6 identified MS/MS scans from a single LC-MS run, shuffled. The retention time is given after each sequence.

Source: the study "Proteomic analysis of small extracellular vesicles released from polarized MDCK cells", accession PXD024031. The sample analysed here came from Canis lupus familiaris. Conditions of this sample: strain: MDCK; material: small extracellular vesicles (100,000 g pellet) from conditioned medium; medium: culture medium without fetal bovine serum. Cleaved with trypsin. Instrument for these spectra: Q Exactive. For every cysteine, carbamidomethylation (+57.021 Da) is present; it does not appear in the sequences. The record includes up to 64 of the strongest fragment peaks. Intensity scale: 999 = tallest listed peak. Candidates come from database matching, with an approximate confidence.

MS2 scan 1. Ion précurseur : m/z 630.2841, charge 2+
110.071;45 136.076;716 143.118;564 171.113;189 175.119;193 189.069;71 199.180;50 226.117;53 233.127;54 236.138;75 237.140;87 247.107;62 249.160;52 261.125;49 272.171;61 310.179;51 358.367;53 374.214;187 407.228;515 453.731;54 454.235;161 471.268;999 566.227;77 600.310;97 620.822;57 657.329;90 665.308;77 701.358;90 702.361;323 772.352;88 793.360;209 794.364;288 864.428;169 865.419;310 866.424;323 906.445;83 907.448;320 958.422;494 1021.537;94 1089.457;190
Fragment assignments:
mz,ion
310.179,y2
407.228,y3
657.329,y5
772.352,y6
958.422,y8
1089.457,y9
171.113,b2
143.118,a2
136.076,Imm-Y
Possible identities:
* GIMGEDSYPYK (99%)
tR = 43.2 min

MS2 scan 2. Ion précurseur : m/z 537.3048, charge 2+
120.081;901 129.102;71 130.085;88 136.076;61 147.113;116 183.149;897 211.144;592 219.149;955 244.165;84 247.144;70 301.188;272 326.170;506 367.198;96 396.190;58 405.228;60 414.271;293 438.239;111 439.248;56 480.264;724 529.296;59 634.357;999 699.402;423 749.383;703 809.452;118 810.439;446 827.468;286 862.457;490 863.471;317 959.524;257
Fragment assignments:
mz,ion
147.113,y1
244.165,y2
301.188,y3
414.271,y4
529.296,y5
699.402,y7
827.468,y8
247.144,b2
129.102,y1-H2O
130.085,y1-NH3
809.452,y8-H2O
810.439,y8-NH3
405.228,y8-H2O^2+
219.149,a2
120.081,Imm-F
Possible identities:
* FVQGLDIGPK (99%)
tR = 47.6 min

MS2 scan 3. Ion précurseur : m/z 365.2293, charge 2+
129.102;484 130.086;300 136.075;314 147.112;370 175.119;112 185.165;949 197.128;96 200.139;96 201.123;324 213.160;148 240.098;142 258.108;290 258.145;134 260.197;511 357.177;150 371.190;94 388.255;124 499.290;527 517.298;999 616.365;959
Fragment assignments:
mz,ion
147.112,y1
260.197,y2
388.255,y4
517.298,y5
616.365,y6
213.160,b2
129.102,y1-H2O
130.086,y1-NH3
499.290,y5-H2O
185.165,a2
240.098,int(EGA-H2O)
258.108,int(EGA)
357.177,int(VEGA)
371.190,int(EGAL)
Possible identities:
* LVEGALK (99%)
tR = 18.2 min

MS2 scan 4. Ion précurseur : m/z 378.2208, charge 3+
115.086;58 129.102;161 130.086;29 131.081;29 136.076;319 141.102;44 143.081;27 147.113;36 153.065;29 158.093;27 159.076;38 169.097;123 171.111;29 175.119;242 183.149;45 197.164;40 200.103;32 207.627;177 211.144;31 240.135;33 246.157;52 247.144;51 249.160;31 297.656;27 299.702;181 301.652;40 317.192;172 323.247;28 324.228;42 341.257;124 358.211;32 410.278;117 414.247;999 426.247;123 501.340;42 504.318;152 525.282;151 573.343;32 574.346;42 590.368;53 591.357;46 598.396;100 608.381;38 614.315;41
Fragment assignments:
mz,ion
175.119,y1
246.157,y2
317.192,y3
414.247,y4
207.627,y4^2+
341.257,b3
504.318,b4
591.357,b5
158.093,y1-NH3
525.282,y5-NH3
211.144,b2-NH3
323.247,b3-H2O
324.228,b3-NH3
573.343,b5-H2O
115.086,int(AA-CO)
141.102,int(PA-CO)
143.081,int(AA)
169.097,int(PA)
240.135,int(PAA)
136.076,Imm-Y
Possible identities:
* KVIYSQPAAR (99%)
tR = 13.5 min

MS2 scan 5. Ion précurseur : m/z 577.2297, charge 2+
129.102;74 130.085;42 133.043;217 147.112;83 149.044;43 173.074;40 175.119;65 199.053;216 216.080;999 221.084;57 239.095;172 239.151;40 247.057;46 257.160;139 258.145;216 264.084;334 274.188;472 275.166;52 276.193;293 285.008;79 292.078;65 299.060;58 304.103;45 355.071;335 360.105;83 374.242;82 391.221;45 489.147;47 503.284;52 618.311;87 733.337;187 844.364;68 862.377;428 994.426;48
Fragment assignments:
mz,ion
147.112,y1
275.166,y2
374.242,y3
503.284,y4
618.311,y5
733.337,y6
862.377,y7
292.078,b2
129.102,y1-H2O
130.085,y1-NH3
257.160,y2-H2O
258.145,y2-NH3
844.364,y7-H2O
133.043,a1
264.084,a2
360.105,int(EDD)
489.147,int(EDDE)
Possible identities:
* CMEDDEVQK (99%)
tR = 14.7 min

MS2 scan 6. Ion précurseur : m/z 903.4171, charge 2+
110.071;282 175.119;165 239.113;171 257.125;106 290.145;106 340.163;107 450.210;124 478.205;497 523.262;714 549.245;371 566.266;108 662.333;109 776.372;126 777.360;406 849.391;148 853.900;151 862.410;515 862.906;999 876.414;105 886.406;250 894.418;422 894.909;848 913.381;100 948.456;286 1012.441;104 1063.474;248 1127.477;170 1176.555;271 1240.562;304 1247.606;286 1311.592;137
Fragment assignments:
mz,ion
175.119,y1
523.262,y4
913.381,y7
1012.441,y8
1127.477,y9
1240.562,y10
1311.592,y11
257.125,b2
566.266,b5
948.456,y8-CH4SO
1063.474,y9-CH4SO
1176.555,y10-CH4SO
1247.606,y11-CH4SO
239.113,b2-H2O
340.163,b3-H2O
478.205,b4-NH3
549.245,b5-NH3
662.333,b6-NH3
776.372,b7-H2O
777.360,b7-NH3
876.414,b8-NH3
894.418,p-H2O^2+
894.909,p-NH3^2+
110.071,Imm-H
Possible identities:
* QQTHALDVM[+15.9949]QDSFNR (99%)
tR = 31.1 min